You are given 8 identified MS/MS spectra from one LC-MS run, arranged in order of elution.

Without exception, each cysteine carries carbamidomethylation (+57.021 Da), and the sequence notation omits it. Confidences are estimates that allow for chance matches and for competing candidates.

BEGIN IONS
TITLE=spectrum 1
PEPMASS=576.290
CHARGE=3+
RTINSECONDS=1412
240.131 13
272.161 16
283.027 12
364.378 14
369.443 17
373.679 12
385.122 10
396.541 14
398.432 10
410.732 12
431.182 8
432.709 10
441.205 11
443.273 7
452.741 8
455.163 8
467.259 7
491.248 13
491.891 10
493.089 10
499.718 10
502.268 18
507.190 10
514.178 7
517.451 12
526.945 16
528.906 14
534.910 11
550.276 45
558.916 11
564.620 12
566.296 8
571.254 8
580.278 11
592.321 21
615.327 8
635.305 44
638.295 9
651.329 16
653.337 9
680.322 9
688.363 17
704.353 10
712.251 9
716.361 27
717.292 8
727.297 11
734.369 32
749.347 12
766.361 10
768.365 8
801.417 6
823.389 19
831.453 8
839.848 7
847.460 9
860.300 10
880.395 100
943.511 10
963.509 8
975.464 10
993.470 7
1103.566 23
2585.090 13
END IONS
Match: EYKVDVIGGDTTSSQK (prob. 90%)
Molecular formula: C73H119N19O29 | Calculated mass: 1725.8421 Da | Explained intensity: 39% | Species: Flavobacterium johnsoniae
Identified fragments:
y5: 550.276
y6: 651.329
y7: 766.361
y8: 823.389
y9: 880.395
y10: 993.470
b5: 635.305
b6: 734.369
b7: 847.460
b8 2+: 452.741
y10-H2O: 975.464
b4-H2O: 502.268
b6-H2O: 716.361
b11-H2O 2+: 580.278

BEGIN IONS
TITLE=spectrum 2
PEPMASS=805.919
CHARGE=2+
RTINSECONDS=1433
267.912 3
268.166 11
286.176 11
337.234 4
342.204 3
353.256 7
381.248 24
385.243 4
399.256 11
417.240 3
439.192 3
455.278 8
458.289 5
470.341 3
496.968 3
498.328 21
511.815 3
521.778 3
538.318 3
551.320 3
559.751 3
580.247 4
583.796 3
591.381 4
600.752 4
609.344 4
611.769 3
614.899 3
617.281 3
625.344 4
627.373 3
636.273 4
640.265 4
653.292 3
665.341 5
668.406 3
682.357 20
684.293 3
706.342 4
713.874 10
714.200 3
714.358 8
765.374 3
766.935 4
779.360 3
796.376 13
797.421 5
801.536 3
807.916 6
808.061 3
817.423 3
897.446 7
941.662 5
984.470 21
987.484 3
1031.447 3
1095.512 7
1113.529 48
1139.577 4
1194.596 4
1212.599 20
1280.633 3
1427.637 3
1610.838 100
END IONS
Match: AITLVESTNPEHTAK (prob. 99%)
Molecular formula: C69H115N19O25 | Calculated mass: 1609.8312 Da | Explained intensity: 65% | Species: Flavobacterium johnsoniae
Identified fragments:
y6: 682.357
y8: 897.446
y9: 984.470
y10: 1113.529
y11: 1212.599
y13 2+: 713.874
b3: 286.176
b4: 399.256
b5: 498.328
b6: 627.373
y7-NH3: 779.360
y10-H2O: 1095.512
y11-H2O: 1194.596
b3-H2O: 268.166
b4-H2O: 381.248
p-NH3 2+: 797.421
p: 1610.838
internal-LVE: 342.204
internal-EHTA: 439.192

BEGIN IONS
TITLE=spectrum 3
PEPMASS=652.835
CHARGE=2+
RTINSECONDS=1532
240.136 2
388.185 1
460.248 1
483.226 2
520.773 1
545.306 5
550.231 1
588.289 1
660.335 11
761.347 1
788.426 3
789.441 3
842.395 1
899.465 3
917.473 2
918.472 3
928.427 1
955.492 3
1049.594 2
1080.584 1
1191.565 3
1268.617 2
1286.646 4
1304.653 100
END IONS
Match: (pyro)-QYIEKDGALER (prob. 90%)
Molecular formula: C57H89N15O20 | Calculated mass: 1303.6408 Da | Explained intensity: 82%
Identified fragments:
y5: 545.306
y6: 660.335
y7: 788.426
y8: 917.473
b3: 388.185
y8-H2O: 899.465
p: 1304.653
y8 isotope: 918.472

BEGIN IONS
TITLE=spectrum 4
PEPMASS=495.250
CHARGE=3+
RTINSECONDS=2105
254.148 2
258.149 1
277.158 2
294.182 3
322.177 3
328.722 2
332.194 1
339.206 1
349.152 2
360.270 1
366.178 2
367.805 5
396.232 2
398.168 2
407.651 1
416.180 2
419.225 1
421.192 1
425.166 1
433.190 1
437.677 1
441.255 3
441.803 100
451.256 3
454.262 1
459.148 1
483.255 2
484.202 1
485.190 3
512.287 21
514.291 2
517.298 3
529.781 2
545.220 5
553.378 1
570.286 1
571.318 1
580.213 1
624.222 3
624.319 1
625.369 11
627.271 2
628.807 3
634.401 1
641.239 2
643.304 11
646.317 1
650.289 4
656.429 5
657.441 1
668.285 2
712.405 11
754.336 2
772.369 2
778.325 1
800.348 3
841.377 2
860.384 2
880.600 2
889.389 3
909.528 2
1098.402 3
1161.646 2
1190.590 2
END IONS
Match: NIKGDDESLAFFK (prob. 99%)
Molecular formula: C67H102N16O22 | Calculated mass: 1482.7355 Da | Explained intensity: 28% | Species: Flavobacterium johnsoniae
Identified fragments:
y2: 294.182
y3: 441.255
y4: 512.287
y5: 625.369
y6: 712.405
y11 2+: 628.807
b6: 643.304
b11: 1190.590
y2-NH3: 277.158
b3-NH3: 339.206
b4-NH3: 396.232
b7-H2O: 754.336
b8-H2O: 841.377
b8-H2O 2+: 421.192
internal-KGDD: 416.180

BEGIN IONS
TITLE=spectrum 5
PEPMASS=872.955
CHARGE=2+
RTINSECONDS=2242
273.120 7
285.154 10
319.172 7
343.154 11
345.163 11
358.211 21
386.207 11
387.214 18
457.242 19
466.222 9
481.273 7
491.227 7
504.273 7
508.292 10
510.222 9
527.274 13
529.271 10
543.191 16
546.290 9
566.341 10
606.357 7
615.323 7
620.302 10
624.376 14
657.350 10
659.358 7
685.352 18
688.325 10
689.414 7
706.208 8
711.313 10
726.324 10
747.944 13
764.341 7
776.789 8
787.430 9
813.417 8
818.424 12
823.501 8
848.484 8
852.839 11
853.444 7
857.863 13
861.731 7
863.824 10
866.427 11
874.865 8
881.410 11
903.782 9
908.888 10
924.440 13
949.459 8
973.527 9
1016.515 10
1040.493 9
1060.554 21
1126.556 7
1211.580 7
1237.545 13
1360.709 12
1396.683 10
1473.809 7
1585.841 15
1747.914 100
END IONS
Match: ASNIADISVSQIQVGDK (prob. 90%)
Molecular formula: C73H125N21O28 | Calculated mass: 1743.9003 Da | Explained intensity: 17% | Species: Flavobacterium johnsoniae
Identified fragments:
y5: 546.290
y7: 787.430
y9: 973.527
y10: 1060.554
b3: 273.120
b4: 386.207
b5: 457.242
b7: 685.352
b9-H2O: 853.444
a4: 358.211

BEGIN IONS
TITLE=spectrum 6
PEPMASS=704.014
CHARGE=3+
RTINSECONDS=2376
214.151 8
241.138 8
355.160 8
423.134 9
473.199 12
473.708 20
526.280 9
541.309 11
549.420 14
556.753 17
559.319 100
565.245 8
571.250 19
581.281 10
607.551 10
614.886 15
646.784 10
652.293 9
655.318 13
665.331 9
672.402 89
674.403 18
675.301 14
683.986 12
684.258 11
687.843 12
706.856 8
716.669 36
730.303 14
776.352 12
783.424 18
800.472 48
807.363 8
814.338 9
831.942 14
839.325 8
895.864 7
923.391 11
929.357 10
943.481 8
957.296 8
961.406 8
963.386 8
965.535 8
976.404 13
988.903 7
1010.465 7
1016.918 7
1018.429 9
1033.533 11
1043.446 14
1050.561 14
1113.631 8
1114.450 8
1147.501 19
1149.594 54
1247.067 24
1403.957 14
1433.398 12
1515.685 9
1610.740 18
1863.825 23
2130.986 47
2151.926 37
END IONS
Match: LGDNNGFGGEVSYQLGLNQK (prob. 90%)
Molecular formula: C91H140N26O32 | Calculated mass: 2109.0127 Da | Explained intensity: 34%
Identified fragments:
y5: 559.319
y6: 672.402
y7: 800.472
y9: 1050.561
b6: 571.250
b10: 961.406
b12: 1147.501
y7-NH3: 783.424
y9-NH3: 1033.533
y13-H2O 2+: 687.843
b9-H2O: 814.338
b11-NH3: 1043.446

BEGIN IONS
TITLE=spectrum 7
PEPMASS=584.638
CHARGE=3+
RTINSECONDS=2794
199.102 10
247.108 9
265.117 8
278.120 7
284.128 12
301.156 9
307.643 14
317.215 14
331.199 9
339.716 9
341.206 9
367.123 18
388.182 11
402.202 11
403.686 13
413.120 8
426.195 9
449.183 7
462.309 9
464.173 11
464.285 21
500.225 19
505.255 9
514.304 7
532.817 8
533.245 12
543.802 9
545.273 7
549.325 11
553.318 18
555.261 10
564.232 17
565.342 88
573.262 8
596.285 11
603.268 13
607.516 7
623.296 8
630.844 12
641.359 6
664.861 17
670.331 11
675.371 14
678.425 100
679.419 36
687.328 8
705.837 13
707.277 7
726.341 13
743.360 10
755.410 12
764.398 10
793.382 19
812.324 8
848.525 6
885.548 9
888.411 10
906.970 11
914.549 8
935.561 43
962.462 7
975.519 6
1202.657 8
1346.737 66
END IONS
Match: EYLPEGQSGIITFGLK (prob. 90%)
Molecular formula: C81H126N18O25 | Calculated mass: 1750.9142 Da | Explained intensity: 42% | Species: Flavobacterium johnsoniae
Identified fragments:
y3: 317.215
y4: 464.285
y5: 565.342
y6: 678.425
y6 2+: 339.716
y8: 848.525
y9: 935.561
y13: 1346.737
y6-NH3 2+: 331.199
y13-H2O 2+: 664.861
b3-H2O: 388.182
a2: 265.117
internal-PEG: 284.128

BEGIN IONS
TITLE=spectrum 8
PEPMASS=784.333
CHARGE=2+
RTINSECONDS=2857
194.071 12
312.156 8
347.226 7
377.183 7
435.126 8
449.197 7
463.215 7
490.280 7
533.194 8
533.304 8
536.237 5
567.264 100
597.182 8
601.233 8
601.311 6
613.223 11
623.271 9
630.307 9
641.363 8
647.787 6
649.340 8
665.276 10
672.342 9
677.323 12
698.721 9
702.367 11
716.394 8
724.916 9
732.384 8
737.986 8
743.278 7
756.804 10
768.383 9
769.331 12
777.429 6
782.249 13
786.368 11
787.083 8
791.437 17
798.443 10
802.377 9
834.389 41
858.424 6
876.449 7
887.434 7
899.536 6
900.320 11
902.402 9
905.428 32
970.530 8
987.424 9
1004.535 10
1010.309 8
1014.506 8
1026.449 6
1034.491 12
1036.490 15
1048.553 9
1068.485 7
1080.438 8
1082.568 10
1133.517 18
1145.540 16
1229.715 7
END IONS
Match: (pyro)-QYCPMADADWLSK (prob. 99%)
Molecular formula: C69H98N16O22S2 | Calculated mass: 1566.6483 Da | Explained intensity: 30% | Species: Flavobacterium johnsoniae
Identified fragments:
y3: 347.226
y4: 533.304
y7: 834.389
y8: 905.428
y10: 1133.517
y10 2+: 567.264
b3: 435.126

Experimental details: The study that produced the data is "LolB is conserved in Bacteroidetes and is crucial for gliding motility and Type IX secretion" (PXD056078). The sample was obtained from Flavobacterium johnsoniae. The sample was digested using trypsin. Mass spectrometer: timsTOF Pro.